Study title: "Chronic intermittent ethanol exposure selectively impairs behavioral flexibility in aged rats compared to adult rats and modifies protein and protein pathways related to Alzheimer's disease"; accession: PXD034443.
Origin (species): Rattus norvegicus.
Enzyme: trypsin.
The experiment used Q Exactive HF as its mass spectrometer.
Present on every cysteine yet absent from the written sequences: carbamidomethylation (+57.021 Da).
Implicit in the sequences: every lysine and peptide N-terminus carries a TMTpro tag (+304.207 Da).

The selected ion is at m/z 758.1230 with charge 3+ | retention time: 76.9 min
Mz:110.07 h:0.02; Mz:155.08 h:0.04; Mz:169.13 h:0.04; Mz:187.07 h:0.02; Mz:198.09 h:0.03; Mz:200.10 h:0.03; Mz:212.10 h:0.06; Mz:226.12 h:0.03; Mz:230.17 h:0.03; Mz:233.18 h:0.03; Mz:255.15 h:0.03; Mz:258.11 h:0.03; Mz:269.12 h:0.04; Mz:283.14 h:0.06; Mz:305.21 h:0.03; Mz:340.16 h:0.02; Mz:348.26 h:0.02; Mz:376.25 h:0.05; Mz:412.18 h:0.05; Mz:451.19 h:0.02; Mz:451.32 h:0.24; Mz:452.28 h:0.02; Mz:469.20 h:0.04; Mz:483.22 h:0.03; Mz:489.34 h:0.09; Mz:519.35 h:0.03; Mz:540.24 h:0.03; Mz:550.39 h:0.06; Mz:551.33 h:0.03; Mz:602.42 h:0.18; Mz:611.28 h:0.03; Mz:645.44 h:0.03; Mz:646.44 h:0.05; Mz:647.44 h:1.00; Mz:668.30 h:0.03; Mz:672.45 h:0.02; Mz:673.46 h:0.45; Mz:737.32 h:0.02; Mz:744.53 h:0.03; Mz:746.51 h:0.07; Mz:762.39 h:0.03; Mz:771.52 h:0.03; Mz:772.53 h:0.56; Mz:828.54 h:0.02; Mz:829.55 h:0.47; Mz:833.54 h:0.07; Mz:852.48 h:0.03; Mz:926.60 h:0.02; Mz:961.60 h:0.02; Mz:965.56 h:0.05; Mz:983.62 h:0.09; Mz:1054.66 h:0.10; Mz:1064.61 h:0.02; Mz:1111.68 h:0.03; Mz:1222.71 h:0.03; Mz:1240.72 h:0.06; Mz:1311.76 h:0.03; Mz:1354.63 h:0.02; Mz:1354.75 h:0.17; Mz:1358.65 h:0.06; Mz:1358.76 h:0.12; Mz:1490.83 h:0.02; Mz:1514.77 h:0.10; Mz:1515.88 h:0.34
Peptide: ALLAVGPGAGEAQSVPVK 99%
PTMs: only the fixed ones; Error: +1.1 ppm; Bond coverage: 17 of 17; Source protein: Plexin-B1 (Plxnb1, D3ZDX5); Protein positions: 1739-1756; Organism: Rattus norvegicus; Measured neutral mass: 2271.347 Da; Specificity: one end was not made by the enzyme
Fragment annotation:
ion	m/z
int GP	155.08
int GE	187.07
int AQ	200.10
int GPG	212.10
int PGA	226.12
int AGE	258.11
int GPGA	283.14
whole tag	305.21
a1	348.26
b1	376.25
int PGAGE	412.18
y1	451.32
int PGAGEA	483.22
b2	489.34
y2	550.39
b3	602.42
y3	647.44
b4	673.46
a5	744.53
y4	746.51
b5	772.53
b6	829.55
y5	833.54
b7	926.60
y6	961.60
b8	983.62
b9	1054.66
b10	1111.68
b11-H2O	1222.71
b11	1240.72
b12	1311.76